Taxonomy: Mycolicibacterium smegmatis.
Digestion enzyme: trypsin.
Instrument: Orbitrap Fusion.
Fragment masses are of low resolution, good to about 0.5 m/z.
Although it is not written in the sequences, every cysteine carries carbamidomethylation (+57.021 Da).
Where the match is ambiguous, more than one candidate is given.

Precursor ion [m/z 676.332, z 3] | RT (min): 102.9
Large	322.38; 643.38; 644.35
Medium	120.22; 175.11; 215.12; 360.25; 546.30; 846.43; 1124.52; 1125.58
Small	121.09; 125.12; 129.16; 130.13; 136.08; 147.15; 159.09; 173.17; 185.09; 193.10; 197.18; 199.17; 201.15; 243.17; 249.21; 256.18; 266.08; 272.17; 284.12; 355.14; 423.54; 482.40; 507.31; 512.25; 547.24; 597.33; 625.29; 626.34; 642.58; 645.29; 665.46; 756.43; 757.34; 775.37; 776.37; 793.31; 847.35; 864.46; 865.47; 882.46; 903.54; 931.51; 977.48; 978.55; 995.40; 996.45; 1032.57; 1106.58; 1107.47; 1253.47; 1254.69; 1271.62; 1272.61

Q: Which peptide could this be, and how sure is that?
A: ELDGIHQAMEFLPWANR
Confidence: 99%

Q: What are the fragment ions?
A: 175.11 is y1 | 360.25 is y3 | 546.30 is y4 | 643.38 is y5 | 322.38 is y5(2+) | 756.43 is y6 | 903.54 is y7 | 1032.57 is y8 | 243.17 is b2 | 665.46 is b6 | 793.31 is b7 | 864.46 is b8 | 995.40 is b9 | 1124.52 is b10 | 1271.62 is b11 | 272.17 is y2-17 | 626.34 is y5-17 | 775.37 is b7-18 | 846.43 is b8-18 | 977.48 is b9-18 | 1106.58 is b10-18 | 215.12 is a2 | 120.22 is imm F | 159.09 is imm W | 547.24 is y4 M+1 | 644.35 is y5 M+1 | 757.34 is y6 M+1 | 847.35 is b8-18 M+1 | 865.47 is b8 M+1 | 978.55 is b9-18 M+1 | 996.45 is b9 M+1 | 1125.58 is b10 M+1 | 1272.61 is b11 M+1

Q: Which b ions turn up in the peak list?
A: b2, b6, b7, b8, b9, b10 and b11.

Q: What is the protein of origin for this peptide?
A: Glutamate synthase, small subunit (MSMEG_6458, A0R683), residues 251 to 267.

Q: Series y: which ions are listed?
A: y1, y3, y4, y5, y6, y7 and y8.